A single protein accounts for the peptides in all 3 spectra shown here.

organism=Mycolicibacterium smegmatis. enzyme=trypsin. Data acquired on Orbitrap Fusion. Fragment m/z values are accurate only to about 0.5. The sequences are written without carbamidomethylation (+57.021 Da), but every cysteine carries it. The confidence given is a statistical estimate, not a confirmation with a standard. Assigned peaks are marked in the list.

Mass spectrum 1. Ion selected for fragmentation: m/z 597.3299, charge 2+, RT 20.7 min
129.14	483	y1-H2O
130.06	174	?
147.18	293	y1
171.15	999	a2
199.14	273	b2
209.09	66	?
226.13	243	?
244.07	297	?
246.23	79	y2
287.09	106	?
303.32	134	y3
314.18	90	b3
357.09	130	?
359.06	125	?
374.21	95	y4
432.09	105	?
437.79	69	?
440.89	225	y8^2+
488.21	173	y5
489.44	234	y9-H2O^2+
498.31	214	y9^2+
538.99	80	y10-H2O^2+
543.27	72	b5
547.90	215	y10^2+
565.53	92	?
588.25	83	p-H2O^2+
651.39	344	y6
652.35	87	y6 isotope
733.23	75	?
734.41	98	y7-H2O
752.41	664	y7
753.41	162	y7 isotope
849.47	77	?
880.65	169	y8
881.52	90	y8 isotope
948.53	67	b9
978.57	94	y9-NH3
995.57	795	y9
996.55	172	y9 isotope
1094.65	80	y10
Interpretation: VVDKTYNAGVK
Posterior probability: 0.99
Other possibilities: n/a

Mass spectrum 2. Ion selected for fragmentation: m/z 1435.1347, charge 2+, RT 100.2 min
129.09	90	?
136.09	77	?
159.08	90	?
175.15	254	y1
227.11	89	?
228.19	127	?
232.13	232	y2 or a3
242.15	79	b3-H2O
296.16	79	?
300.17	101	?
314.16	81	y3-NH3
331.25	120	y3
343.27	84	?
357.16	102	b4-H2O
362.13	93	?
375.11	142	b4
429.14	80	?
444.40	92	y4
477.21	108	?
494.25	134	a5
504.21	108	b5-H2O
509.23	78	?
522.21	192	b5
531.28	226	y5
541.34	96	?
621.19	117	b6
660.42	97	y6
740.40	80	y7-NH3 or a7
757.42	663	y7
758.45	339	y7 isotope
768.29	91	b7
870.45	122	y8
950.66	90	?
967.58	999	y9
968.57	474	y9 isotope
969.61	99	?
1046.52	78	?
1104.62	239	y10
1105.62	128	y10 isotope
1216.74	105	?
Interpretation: DGSDFVFM(+15.99)DSEDFEQHPLPESLVGR
Posterior probability: 0.99
Other possibilities: n/a

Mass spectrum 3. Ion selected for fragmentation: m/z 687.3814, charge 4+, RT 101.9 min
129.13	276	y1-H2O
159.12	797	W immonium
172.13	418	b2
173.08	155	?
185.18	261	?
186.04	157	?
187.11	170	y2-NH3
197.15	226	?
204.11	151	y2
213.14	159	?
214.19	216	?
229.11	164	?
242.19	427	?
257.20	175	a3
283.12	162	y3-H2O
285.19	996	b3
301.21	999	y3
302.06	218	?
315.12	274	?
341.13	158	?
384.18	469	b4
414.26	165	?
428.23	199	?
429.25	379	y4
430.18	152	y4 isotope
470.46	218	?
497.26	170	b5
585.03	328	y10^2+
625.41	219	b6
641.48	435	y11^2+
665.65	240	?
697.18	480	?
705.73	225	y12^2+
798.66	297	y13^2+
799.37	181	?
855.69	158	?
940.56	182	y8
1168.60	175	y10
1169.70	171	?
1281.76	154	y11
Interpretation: NGLVLQIDGQLWQIVEFQHVKPGK
Posterior probability: 0.99
Other possibilities: n/a

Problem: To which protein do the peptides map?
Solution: Elongation factor P (efp, A0QWR4).

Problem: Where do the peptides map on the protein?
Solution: NGLVLQIDGQLWQIVEFQHVKPGK (9-32), VVDKTYNAGVK (49-59), DGSDFVFMDSEDFEQHPLPESLVGR (76-100).

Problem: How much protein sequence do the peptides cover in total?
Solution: The protein has 187 residues and they cover 60 of them (32%).